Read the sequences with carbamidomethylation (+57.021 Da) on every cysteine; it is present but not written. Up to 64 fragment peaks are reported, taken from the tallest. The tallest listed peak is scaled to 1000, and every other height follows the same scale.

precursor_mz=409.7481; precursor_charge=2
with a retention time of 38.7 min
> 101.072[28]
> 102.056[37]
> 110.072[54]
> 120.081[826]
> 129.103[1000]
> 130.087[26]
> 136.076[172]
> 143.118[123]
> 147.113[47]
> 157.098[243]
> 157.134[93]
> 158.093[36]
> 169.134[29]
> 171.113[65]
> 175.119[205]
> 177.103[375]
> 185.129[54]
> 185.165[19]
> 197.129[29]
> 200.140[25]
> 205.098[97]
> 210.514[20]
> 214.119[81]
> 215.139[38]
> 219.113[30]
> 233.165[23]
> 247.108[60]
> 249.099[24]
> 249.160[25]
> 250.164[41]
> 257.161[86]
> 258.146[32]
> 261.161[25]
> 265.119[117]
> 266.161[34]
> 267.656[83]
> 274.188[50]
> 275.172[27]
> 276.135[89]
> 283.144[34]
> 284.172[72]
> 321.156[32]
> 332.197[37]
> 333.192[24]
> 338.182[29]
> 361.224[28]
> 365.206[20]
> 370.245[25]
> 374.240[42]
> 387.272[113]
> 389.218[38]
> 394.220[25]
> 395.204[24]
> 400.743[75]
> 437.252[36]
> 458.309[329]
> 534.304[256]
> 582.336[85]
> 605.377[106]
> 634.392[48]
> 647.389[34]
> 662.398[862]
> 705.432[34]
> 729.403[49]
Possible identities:
- GVGFAIVR (0.99)
Theoretical neutral mass: 817.4810 Da | Error: +0.8 ppm | Intensity explained: 70% | Protein: carbonyl reductase (NADPH) (LOC116298141, A0A6P8I3G2) | Neutral mass: 817.482 Da | Residues the ladder does not order: G1-V2
Explained peaks:
> 101.072[28] <?>
> 102.056[37] <?>
> 110.072[54] <?>
> 120.081[826] <immonium F>
> 129.103[1000] <a2>
> 130.087[26] <?>
> 136.076[172] <?>
> 143.118[123] <?>
> 147.113[47] <?>
> 157.098[243] <b2>
> 157.134[93] <int. AI-CO>
> 158.093[36] <y1-NH3>
> 169.134[29] <?>
> 171.113[65] <?>
> 175.119[205] <y1>
> 177.103[375] <int. GF-CO>
> 185.129[54] <int. AI>
> 185.165[19] <?>
> 197.129[29] <?>
> 200.140[25] <?>
> 205.098[97] <int. GF>
> 210.514[20] <?>
> 214.119[81] <b3>
> 215.139[38] <?>
> 219.113[30] <int. FA>
> 233.165[23] <?>
> 247.108[60] <?>
> 249.099[24] <?>
> 249.160[25] <?>
> 250.164[41] <?>
> 257.161[86] <y2-NH3>
> 258.146[32] <?>
> 261.161[25] <?>
> 265.119[117] <?>
> 266.161[34] <?>
> 267.656[83] <?>
> 274.188[50] <y2>
> 275.172[27] <?>
> 276.135[89] <int. GFA>
> 283.144[34] <?>
> 284.172[72] <?>
> 321.156[32] <?>
> 332.197[37] <int. FAI>
> 333.192[24] <?>
> 338.182[29] <?>
> 361.224[28] <?>
> 365.206[20] <?>
> 370.245[25] <y3-NH3>
> 374.240[42] <?>
> 387.272[113] <y3>
> 389.218[38] <int. GFAI>
> 394.220[25] <?>
> 395.204[24] <?>
> 400.743[75] <p-H2O^2>
> 437.252[36] <?>
> 458.309[329] <y4>
> 534.304[256] <?>
> 582.336[85] <?>
> 605.377[106] <y5>
> 634.392[48] <?>
> 647.389[34] <?>
> 662.398[862] <y6>
> 705.432[34] <?>
> 729.403[49] <?>

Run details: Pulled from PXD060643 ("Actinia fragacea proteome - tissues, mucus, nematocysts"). The sample was sourced from Actinia fragacea. Sample details: extract: SDT buffer protein extract, trypsin digest. The proteins were cleaved with trypsin. The instrument in this experiment was Q Exactive HF; ions were fragmented by HCD.